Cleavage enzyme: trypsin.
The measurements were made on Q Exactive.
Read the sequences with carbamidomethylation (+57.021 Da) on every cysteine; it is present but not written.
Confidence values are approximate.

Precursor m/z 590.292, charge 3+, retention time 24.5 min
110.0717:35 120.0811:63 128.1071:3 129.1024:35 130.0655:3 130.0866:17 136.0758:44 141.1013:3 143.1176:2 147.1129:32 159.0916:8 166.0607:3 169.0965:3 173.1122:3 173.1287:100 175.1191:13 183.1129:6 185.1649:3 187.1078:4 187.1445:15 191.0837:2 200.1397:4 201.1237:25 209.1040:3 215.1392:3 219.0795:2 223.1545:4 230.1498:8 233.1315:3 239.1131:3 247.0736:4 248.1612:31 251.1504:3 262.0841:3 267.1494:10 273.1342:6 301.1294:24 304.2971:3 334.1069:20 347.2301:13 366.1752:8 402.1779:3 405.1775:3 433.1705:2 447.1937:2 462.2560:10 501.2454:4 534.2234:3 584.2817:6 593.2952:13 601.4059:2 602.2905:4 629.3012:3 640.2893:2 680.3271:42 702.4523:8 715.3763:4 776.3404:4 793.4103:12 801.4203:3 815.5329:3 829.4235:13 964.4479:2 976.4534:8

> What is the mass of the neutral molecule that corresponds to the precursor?
1767.854 Da, calculated as (m/z − 1.00728) × 3.

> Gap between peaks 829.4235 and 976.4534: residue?
Measured gap 147.0299 versus residue mass 147.0354: a match to methionine (M) with oxidation.

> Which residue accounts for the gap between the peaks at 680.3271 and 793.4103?
Spacing 113.0832 -> leucine or isoleucine (L/I), residue mass 113.0841.

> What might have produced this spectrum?
SIYHTLNM[Oxidation]LSMDVTK
Chance of being right: 99%

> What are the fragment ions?
110.0717 → H immonium
129.1024 → y1-H2O
130.0866 → y1-NH3
136.0758 → Y immonium
147.1129 → y1
173.1287 → a2
183.1129 → b2-H2O
187.1445 → internal TL-CO
191.0837 → internal SM-CO
201.1237 → b2
215.1392 → internal TL
219.0795 → internal SM
230.1498 → y2-H2O
239.1131 → internal HT
247.0736 → internal MD
248.1612 → y2
262.0841 → internal NM[Oxidation]
273.1342 → internal YH-CO
301.1294 → internal YH
334.1069 → internal SMD
347.2301 → y3
402.1779 → internal YHT
447.1937 → internal LSMD
462.2560 → y4
501.2454 → b4
593.2952 → y5
602.2905 → b5
680.3271 → y6
715.3763 → b6
793.4103 → y7
801.4203 → a7
829.4235 → b7
976.4534 → b8